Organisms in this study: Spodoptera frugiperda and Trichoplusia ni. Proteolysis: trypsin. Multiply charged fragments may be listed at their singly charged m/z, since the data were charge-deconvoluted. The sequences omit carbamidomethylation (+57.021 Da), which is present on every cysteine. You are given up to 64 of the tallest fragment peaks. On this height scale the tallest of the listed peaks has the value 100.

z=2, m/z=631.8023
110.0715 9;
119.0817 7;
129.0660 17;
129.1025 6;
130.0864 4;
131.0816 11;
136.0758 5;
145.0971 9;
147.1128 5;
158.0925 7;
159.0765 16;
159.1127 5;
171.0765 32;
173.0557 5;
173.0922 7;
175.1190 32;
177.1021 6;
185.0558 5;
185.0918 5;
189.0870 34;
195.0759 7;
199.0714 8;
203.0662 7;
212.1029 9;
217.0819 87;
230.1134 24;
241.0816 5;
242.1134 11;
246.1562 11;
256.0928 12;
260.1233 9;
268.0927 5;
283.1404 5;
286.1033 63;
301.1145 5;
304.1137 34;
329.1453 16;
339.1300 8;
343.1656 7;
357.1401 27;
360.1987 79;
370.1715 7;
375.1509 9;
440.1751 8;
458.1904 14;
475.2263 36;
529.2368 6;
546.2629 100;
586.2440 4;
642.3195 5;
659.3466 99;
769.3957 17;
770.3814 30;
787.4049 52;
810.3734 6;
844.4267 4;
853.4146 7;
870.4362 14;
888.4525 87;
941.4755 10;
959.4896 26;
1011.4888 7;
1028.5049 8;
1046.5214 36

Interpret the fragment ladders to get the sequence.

With a charge of 2+, the precursor at m/z 631.8023 amounts to 1261.590 Da as a neutral molecule.

The y series is read from the C-terminus and starts from water plus a proton (19.018):
y1 175.1190: +156.1012 = R
y2 246.1562: +71.0372 = A
y3 360.1987: +114.0425 = N
y4 475.2263: +115.0276 = D
y5 546.2629: +71.0366 = A
y6 659.3466: +113.0837 = L/I
y7 787.4049: +128.0583 = Q
y8 888.4525: +101.0476 = T
y9 959.4896: +71.0371 = A
y10 1046.5214: +87.0318 = S
Remainder from the last y ion to MH+: 216.08 = a gap (could be D + T, or E + S, in either order)

b ladder as read from the N-terminus, with a proton (1.007) as the base:
b2 217.0819: +216.0746 = a gap (could be D + T, or E + S, in either order)
b3 304.1137: +87.0318 = S
b4 375.1509: +71.0372 = A

Reading, N- to C-terminus: {216.0746}SATQLADNAR (unresolved stretches are given as masses). Read L as L or I.

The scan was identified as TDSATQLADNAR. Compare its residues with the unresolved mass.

The gap of 216.0746 is TD, calculated 216.075.
Its calculated mass is 1261.590 Da, and the precursor gives 1261.590.

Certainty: 99%
Peak assignments: y5 at 546.2629 | y6 at 659.3466 | b2 at 217.0819 | y8 at 888.4525 | y3 at 360.1987 | b3-18 at 286.1033 | y7 at 787.4049 | y10 at 1046.5214 | y4 at 475.2263 | a2 at 189.0870 | b3 at 304.1137 | y1 at 175.1190 | b4-18 at 357.1401 | y9 at 959.4896 | int. TQ at 230.1134 | y7-18 at 769.3957 | int. SA at 159.0765 | y8-18 at 870.4362 | b5-18 at 458.1904 | int. SA-28 at 131.0816 | int. SAT-18 at 242.1134 | y2 at 246.1562 | y9-18 at 941.4755 | int. TQ-18 at 212.1029 | int. AT-28 at 145.0971 | int. SAT at 260.1233 | b4 at 375.1509 | y10-18 at 1028.5049 | b2-18 at 199.0714 | int. DS at 203.0662 | int. AT at 173.0922 | y1-17 at 158.0925 | y5-17 at 529.2368 | int. DS-18 at 185.0558 | y6-17 at 642.3195 | int. ADN at 301.1145 | b6-18 at 586.2440